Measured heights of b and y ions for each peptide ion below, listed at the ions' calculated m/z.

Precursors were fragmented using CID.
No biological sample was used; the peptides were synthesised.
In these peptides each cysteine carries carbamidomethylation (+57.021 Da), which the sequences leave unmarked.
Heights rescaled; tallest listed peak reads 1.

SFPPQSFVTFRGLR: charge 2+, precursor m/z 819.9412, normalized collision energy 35
1. 235.108  0.01 = b2
2. 288.203  0.01 = y2
3. 332.160  0.01 = b3
4. 345.224  0.03 = y3
5. 429.213  0.01 = b4
6. 498.293  0.01 = y8^2
7. 501.326  0.01 = y4
8. 557.272  0.02 = b5
9. 644.304  0.01 = b6
10. 647.833  0.01 = b11^2
11. 648.394  0.02 = y5
12. 654.365  0.06 = y11^2
13. 676.343  0.02 = b12^2
14. 702.891  1.00 = y12^2
15. 749.442  0.03 = y6
16. 776.425  0.13 = y13^2
17. 791.372  0.21 = b7
18. 848.510  0.02 = y7
19. 890.441  0.01 = b8
20. 991.488  0.01 = b9
21. 995.578  0.02 = y8
22. 1082.611  0.03 = y9
23. 1138.557  0.01 = b10
24. 1210.669  0.01 = y10
25. 1294.658  0.03 = b11
26. 1307.722  0.04 = y11
27. 1351.679  0.01 = b12
28. 1404.775  0.01 = y12
29. 1464.763  0.08 = b13

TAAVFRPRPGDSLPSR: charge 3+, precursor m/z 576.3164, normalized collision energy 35
1. 173.092  0.04 = b2
2. 175.119  0.03 = y1
3. 180.106  0.01 = y3^2
4. 236.648  0.01 = y4^2
5. 244.129  0.09 = b3
6. 262.151  0.01 = y2
7. 280.164  0.01 = y5^2
8. 337.677  0.01 = y6^2
9. 343.198  0.02 = b4
10. 359.204  0.04 = y3
11. 366.188  0.01 = y7^2
12. 372.214  0.01 = b7^2
13. 414.714  0.03 = y8^2
14. 450.264  0.18 = b8^2
15. 472.288  0.04 = y4
16. 490.266  0.02 = b5
17. 498.791  0.03 = b9^2
18. 527.301  0.04 = b10^2
19. 541.291  0.26 = y10^2
20. 559.320  0.69 = y5
21. 584.815  1.00 = b11^2
22. 619.342  0.04 = y11^2
23. 628.331  0.09 = b12^2
24. 646.367  0.06 = b6
25. 674.347  0.02 = y6
26. 684.873  0.58 = b13^2
27. 692.876  0.04 = y12^2
28. 731.368  0.02 = y7
29. 733.399  0.03 = b14^2
30. 742.410  0.05 = y13^2
31. 743.420  0.01 = b7
32. 776.915  0.27 = b15^2
33. 777.929  0.09 = y14^2
34. 813.447  0.01 = y15^2
35. 828.421  0.17 = y8
36. 899.521  0.01 = b8
37. 984.522  0.01 = y9
38. 996.574  0.01 = b9
39. 1053.595  0.01 = b10
40. 1081.575  0.01 = y10
41. 1168.622  0.01 = b11
42. 1255.654  0.01 = b12
43. 1368.738  0.01 = b13
44. 1384.744  0.01 = y12

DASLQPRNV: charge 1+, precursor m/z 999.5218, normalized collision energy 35
1. 387.187  0.01 = b4
2. 388.230  0.01 = y3
3. 485.283  0.05 = y4
4. 515.246  0.01 = b5
5. 612.299  0.01 = b6
6. 613.342  0.01 = y5
7. 726.426  0.02 = y6
8. 768.400  0.06 = b7
9. 813.458  0.02 = y7
10. 882.443  0.04 = b8
11. 884.495  1.00 = y8

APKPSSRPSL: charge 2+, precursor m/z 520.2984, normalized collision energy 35
1. 169.097  0.04 = b2
2. 219.134  0.01 = y2
3. 241.142  0.01 = b5^2
4. 280.164  0.01 = y5^2
5. 297.192  0.14 = b3
6. 316.187  0.02 = y3
7. 323.680  0.01 = y6^2
8. 362.709  0.01 = b7^2
9. 372.206  0.05 = y7^2
10. 394.245  0.01 = b4
11. 411.235  0.01 = b8^2
12. 436.253  1.00 = y8^2
13. 454.751  0.03 = b9^2
14. 472.288  0.02 = y4
15. 481.277  0.01 = b5
16. 484.780  0.11 = y9^2
17. 559.320  0.02 = y5
18. 568.309  0.01 = b6
19. 646.352  0.04 = y6
20. 724.410  0.03 = b7
21. 743.405  1.00 = y7
22. 821.463  0.01 = b8
23. 871.500  0.07 = y8
24. 908.495  0.01 = b9
25. 968.552  0.01 = y9

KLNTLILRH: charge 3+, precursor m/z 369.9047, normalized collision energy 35
1. 156.077  0.18 = y1
2. 213.135  0.11 = y3^2
3. 229.142  0.06 = b4^2
4. 242.186  0.01 = b2
5. 269.677  0.33 = y4^2
6. 285.684  0.06 = b5^2
7. 312.178  0.14 = y2
8. 326.219  0.03 = y5^2
9. 342.226  0.02 = b6^2
10. 356.229  0.01 = b3
11. 376.742  0.01 = y6^2
12. 398.768  0.01 = b7^2
13. 425.262  1.00 = y3
14. 433.764  0.08 = y7^2
15. 457.277  0.32 = b4
16. 476.819  0.24 = b8^2
17. 490.306  0.28 = y8^2
18. 538.346  0.78 = y4
19. 570.361  0.34 = b5
20. 651.430  0.02 = y5
21. 683.445  0.05 = b6
22. 752.478  0.01 = y6
23. 796.529  0.01 = b7
24. 866.521  0.01 = y7

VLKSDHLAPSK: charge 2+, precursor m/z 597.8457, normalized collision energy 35
1. 213.160  0.03 = b2
2. 234.145  0.05 = y2
3. 258.163  0.01 = y5^2
4. 272.160  0.01 = b5^2
5. 326.692  0.01 = y6^2
6. 331.198  0.54 = y3
7. 341.255  0.02 = b3
8. 384.206  0.04 = y7^2
9. 397.232  0.01 = b7^2
10. 402.235  0.27 = y4
11. 427.722  0.01 = y8^2
12. 428.287  0.05 = b4
13. 481.277  0.01 = b9^2
14. 491.769  1.00 = y9^2
15. 515.319  0.09 = y5
16. 524.793  0.07 = b10^2
17. 543.314  0.17 = b5
18. 548.311  0.22 = y10^2
19. 652.378  0.37 = y6
20. 680.373  0.07 = b6
21. 767.405  0.13 = y7
22. 793.457  0.28 = b7
23. 854.437  0.66 = y8
24. 864.494  0.83 = b8
25. 961.547  0.02 = b9
26. 982.532  0.33 = y9
27. 1048.579  0.04 = b10
28. 1095.616  0.01 = y10